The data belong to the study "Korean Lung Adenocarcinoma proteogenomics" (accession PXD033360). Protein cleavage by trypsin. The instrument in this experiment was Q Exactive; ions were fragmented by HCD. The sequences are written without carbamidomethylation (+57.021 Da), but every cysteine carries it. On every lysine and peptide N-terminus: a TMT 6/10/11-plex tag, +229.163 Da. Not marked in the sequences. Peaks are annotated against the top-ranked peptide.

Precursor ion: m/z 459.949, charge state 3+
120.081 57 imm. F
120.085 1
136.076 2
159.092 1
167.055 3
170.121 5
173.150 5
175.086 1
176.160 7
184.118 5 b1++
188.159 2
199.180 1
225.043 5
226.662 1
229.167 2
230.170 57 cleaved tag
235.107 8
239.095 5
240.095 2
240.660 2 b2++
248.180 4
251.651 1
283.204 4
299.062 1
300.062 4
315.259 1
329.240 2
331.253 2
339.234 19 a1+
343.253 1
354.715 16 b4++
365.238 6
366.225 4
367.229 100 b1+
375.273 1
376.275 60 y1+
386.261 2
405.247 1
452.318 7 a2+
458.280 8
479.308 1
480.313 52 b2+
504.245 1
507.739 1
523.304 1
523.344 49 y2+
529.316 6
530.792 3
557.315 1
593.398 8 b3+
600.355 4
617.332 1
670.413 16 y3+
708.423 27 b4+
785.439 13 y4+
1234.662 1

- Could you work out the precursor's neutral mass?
  1376.825 Da; that is (m/z − 1.00728) times 3.

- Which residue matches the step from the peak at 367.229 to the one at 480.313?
  gap=113.084; residue=leucine or isoleucine (L/I); residue mass=113.084

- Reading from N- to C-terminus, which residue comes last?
  Residue: lysine (K).

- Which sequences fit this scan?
  HLLDFFK (0.99)

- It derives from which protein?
  Putative neutrophil cytosol factor 1B (NCF1B, A6NI72), residues 114 to 120 (shared; other genes: 2).

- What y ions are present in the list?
  y1, y2, y3 and y4.